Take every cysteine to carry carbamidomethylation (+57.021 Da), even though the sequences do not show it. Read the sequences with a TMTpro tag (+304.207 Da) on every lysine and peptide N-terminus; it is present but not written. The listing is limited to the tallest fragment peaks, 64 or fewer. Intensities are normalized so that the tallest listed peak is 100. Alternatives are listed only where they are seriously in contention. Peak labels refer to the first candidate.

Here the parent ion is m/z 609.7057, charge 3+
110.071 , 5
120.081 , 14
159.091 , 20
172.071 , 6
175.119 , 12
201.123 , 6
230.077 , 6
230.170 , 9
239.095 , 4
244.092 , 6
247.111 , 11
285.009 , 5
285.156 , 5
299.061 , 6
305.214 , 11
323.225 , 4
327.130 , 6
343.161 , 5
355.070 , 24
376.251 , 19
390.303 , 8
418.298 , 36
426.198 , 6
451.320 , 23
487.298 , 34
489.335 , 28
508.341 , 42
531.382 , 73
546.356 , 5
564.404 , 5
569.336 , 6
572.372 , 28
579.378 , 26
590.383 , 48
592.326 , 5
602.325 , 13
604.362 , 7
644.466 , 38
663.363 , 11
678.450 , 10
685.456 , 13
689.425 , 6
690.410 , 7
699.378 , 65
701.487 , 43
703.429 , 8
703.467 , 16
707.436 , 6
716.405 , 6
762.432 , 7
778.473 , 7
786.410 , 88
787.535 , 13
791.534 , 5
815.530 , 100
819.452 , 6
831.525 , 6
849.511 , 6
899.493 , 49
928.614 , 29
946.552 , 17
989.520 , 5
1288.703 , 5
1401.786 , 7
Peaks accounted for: 175.119 (y1); 487.298 (y4); 602.325 (y5); 699.378 (y6); 786.410 (y7); 899.493 (y8); 592.326 (y11^2); 418.298 (b1); 531.382 (b2); 644.466 (b3); 701.487 (b4); 815.530 (b5); 928.614 (b6); 390.303 (a1); 787.535 (a5); 172.071 (GN internal); 201.123 (LS internal); 230.077 (DN internal); 285.156 (LGN internal); 327.130 (PDN internal); 426.198 (PDNV internal); 305.214 (whole tag)
Sequences that fit:
1) LLLGNLLSPDNVVR (confidence 0.99)
Calculated monoisotopic mass: 1826.0950 Da | Precursor mass error: +0.1 ppm | Share of listed intensity explained: 56% | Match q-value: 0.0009 | Source protein: Importin-5 (Ipo5, Q8BKC5) | Residues: 13-26 | Protein's organism: Mus musculus | Residues whose order the peaks leave open: N11-V13

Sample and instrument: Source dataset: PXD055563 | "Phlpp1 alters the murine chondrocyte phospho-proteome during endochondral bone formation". organism=Mus musculus. Recorded for this sample: material: chondrocytes; extract: total protein (unenriched); fraction: 01. The digestion used trypsin. Acquisition was done on Orbitrap Fusion Lumos.